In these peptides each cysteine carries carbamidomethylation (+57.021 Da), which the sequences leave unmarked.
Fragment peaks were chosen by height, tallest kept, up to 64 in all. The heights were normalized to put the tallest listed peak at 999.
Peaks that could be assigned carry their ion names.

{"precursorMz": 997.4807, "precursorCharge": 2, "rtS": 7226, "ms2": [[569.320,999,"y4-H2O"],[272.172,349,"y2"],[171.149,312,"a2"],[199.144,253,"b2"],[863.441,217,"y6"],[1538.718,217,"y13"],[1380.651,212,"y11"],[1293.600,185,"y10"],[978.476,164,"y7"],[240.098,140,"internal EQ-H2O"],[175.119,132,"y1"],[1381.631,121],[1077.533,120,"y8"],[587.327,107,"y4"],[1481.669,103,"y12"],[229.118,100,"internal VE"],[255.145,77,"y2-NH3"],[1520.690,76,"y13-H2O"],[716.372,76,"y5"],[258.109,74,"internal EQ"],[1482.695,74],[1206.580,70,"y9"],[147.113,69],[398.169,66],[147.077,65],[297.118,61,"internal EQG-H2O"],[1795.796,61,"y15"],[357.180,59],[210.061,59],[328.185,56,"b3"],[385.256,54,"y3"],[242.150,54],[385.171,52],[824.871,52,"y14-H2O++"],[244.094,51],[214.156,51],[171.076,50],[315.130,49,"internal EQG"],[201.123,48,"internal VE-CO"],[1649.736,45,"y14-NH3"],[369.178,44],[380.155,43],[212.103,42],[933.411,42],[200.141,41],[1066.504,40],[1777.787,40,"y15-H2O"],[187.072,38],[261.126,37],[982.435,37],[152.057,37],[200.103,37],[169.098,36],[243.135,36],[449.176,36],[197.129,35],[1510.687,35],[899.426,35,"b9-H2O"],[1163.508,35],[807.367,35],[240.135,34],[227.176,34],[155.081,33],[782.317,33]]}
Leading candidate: VVEQGTSSEVDFEW(+15.99)IPR
Estimated probability: 0.90
Close rivals: none close
Modifications: oxidation on W14 | Formula: C88H132N22O31 | Theoretical neutral mass: 1992.9429 Da | Precursor mass error: +2.0 ppm | Backbone bonds with an ion: 15 of 16 | From protein: Translocon-associated protein subunit alpha (trap-1, Q95XT5)

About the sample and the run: The study's record names Caenorhabditis elegans and Homo sapiens. Proteolysis was carried out with trypsin. For these measurements the instrument was Q Exactive HF and fragmentation was done by HCD.